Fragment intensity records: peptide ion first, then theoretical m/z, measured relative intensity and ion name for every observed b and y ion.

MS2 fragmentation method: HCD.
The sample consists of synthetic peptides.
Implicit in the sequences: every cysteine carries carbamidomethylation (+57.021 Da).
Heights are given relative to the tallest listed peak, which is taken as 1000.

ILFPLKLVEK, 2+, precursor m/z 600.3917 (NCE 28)
	147.113 = 57 <y1+>
	227.175 = 651 <b2+>
	276.155 = 34 <y2+>
	365.247 = 7 <y6++>
	374.244 = 96 <b3+>
	375.224 = 16 <y3+>
	413.773 = 314 <y7++>
	471.297 = 9 <b4+>
	487.308 = 947 <y8++>
	488.308 = 39 <y4+>
	543.850 = 144 <y9++>
	616.403 = 46 <y5+>
	712.476 = 8 <b6+>
	729.487 = 57 <y6+>
	825.560 = 16 <b7+>
	826.540 = 1000 <y7+>
	924.628 = 42 <b8+>
	973.608 = 565 <y8+>
	1053.671 = 36 <b9+>
	1086.692 = 73 <y9+>

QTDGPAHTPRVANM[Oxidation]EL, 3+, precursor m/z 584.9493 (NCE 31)
	132.102 = 1000 <y1+>
	230.114 = 223 <b2+>
	261.145 = 139 <y2+>
	354.159 = 60 <b7++>
	404.683 = 34 <b8++>
	408.180 = 60 <y3+>
	453.209 = 36 <b9++>
	473.245 = 31 <y8++>
	531.260 = 95 <b10++>
	592.298 = 99 <y10++>
	616.313 = 311 <b12++>
	673.334 = 374 <b13++>
	676.343 = 43 <y12++>
	704.854 = 292 <y13++>
	707.311 = 58 <b7+>
	746.852 = 332 <b14++>
	762.367 = 637 <y14++>
	811.373 = 444 <b15++>
	812.891 = 303 <y15++>
	945.482 = 710 <y8+>
	1046.530 = 254 <y9+>

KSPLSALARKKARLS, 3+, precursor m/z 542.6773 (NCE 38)
	106.050 = 27 <y1+>
	157.097 = 24 <b3++>
	216.134 = 49 <b2+>
	446.272 = 17 <y4+>
	465.304 = 20 <y8++>
	521.846 = 14 <y9++>
	557.364 = 68 <y10++>
	574.367 = 8 <y5+>
	600.880 = 394 <y11++>
	657.422 = 239 <y12++>
	702.462 = 31 <y6+>
	705.949 = 1000 <y13++>
	749.465 = 533 <y14++>

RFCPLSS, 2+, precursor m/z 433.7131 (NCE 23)
	106.050 = 48 <y1+>
	193.082 = 308 <y2+>
	281.134 = 123 <b4++>
	304.177 = 32 <b2+>
	337.676 = 22 <b5++>
	381.192 = 226 <b6++>
	403.219 = 35 <y4+>
	464.207 = 1000 <b3+>
	561.260 = 46 <b4+>
	674.344 = 597 <b5+>
	761.376 = 194 <b6+>

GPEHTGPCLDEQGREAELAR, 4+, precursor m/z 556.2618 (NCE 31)
	155.081 = 34 <b2+>
	175.119 = 41 <y1+>
	246.156 = 10 <y2+>
	261.619 = 12 <b5++>
	290.130 = 14 <b6++>
	338.656 = 69 <b7++>
	359.240 = 36 <y3+>
	418.671 = 146 <b8++>
	421.183 = 22 <b4+>
	422.735 = 9 <y7++>
	451.246 = 94 <y8++>
	462.904 = 13 <y12+++>
	475.213 = 37 <b9++>
	488.283 = 17 <y4+>
	515.275 = 204 <y9++>
	522.231 = 42 <b5+>
	532.727 = 40 <b10++>
	548.598 = 116 <y14+++>
	559.320 = 17 <y5+>
	567.606 = 14 <y15+++>
	579.252 = 144 <b6+>
	579.797 = 374 <y10++>
	637.310 = 1000 <y11++>
	646.974 = 16 <y17+++>
	676.305 = 26 <b7+>
	688.362 = 11 <y6+>
	689.989 = 30 <y18+++>
	693.852 = 534 <y12++>
	773.868 = 200 <y13++>
	822.394 = 22 <y14++>
	836.336 = 126 <b8+>
	850.905 = 23 <y15++>
	901.429 = 32 <y16++>
	949.420 = 17 <b9+>

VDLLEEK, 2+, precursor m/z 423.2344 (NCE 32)
	147.113 = 512 <y1+>
	215.103 = 351 <b2+>
	276.155 = 496 <y2+>
	328.187 = 117 <b3+>
	405.198 = 442 <y3+>
	518.282 = 518 <y4+>
	631.366 = 605 <y5+>
	746.393 = 1000 <y6+>

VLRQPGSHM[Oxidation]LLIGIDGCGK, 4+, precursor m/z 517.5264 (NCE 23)
	147.113 = 45 <y1+>
	268.610 = 74 <y5++>
	325.152 = 105 <y6++>
	353.663 = 91 <y7++>
	369.716 = 50 <b7++>
	379.206 = 85 <b10+++>
	410.205 = 64 <y8++>
	416.901 = 91 <b11+++>
	421.186 = 165 <y4+>
	466.747 = 41 <y9++>
	473.603 = 86 <b13+++>
	511.764 = 75 <b9++>
	536.213 = 889 <y5+>
	568.306 = 496 <b10++>
	618.982 = 47 <y17+++>
	624.848 = 979 <b11++>
	649.297 = 87 <y6+>
	681.390 = 413 <b12++>
	706.319 = 475 <y7+>
	709.900 = 1000 <b13++>
	766.443 = 33 <b14++>
	819.403 = 90 <y8+>

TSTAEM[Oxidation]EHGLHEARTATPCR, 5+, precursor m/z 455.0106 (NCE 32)
	175.119 = 523 <y1+>
	189.087 = 530 <b2+>
	216.605 = 119 <y3++>
	400.196 = 116 <y10+++>
	432.202 = 370 <y3+>
	466.740 = 884 <y8++>
	502.585 = 738 <y13+++>
	531.261 = 752 <y9++>
	545.599 = 108 <y14+++>
	594.611 = 287 <y15+++>
	599.791 = 558 <y10++>
	637.625 = 745 <y16+++>
	656.333 = 385 <y11++>
	661.304 = 886 <y17+++>
	684.844 = 1000 <y12++>
	705.335 = 101 <y6+>
	753.373 = 635 <y13++>
	817.894 = 448 <y14++>

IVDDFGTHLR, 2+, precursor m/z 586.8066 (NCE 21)
	175.119 = 66 <y1+>
	213.160 = 467 <b2+>
	288.203 = 58 <y2+>
	328.187 = 105 <b3+>
	365.703 = 24 <y6++>
	423.217 = 67 <y7++>
	425.262 = 69 <y3+>
	443.209 = 154 <b8++>
	443.214 = 154 <b4+>
	480.730 = 462 <y8++>
	526.310 = 63 <y4+>
	530.265 = 389 <y9++>
	583.331 = 312 <y5+>
	590.282 = 60 <b5+>
	647.304 = 12 <b6+>
	730.399 = 232 <y6+>
	748.351 = 21 <b7+>
	845.426 = 157 <y7+>
	885.410 = 42 <b8+>
	960.453 = 1000 <y8+>
	998.494 = 53 <b9+>
	1059.522 = 79 <y9+>